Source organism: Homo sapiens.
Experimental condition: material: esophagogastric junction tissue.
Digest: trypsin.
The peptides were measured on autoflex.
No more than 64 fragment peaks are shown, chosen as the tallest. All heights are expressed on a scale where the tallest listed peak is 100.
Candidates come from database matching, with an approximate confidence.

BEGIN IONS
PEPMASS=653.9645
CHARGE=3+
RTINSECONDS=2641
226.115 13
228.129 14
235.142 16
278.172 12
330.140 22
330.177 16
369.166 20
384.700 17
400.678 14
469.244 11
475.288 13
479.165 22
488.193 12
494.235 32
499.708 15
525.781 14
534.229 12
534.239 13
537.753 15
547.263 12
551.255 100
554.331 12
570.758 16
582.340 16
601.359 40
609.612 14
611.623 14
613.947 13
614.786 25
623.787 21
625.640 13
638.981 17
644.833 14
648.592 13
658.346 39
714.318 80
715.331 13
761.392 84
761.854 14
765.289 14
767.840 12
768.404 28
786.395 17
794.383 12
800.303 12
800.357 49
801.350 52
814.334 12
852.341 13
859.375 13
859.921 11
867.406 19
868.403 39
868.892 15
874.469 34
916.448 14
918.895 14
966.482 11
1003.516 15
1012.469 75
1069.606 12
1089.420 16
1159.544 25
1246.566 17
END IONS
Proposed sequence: SRPQLGEDEFSYGFDGR (secure, 99%)
Precursor error: -2.1 ppm
Share of listed intensity explained: 37%
Backbone bonds with an ion: 8 of 16
Source protein: Heterogeneous nuclear ribonucleoprotein U-like protein 2 (HNRNPUL2, Q1KMD3)
Protein positions: 323-339
Taxon: Homo sapiens
Precursor neutral mass: 1958.872 Da
Peaks accounted for: 494.235 = y4; 551.255 = y5; 714.318 = y6; 801.350 = y7; 469.244 = b4; 582.340 = b5; 768.404 = b7; 384.700 = b7^2; 1012.469 = b9; 1159.544 = b10; 1246.566 = b11; 623.787 = b11^2; 330.140 = y3-17; 534.229 = y5-17; 614.786 = b11-18^2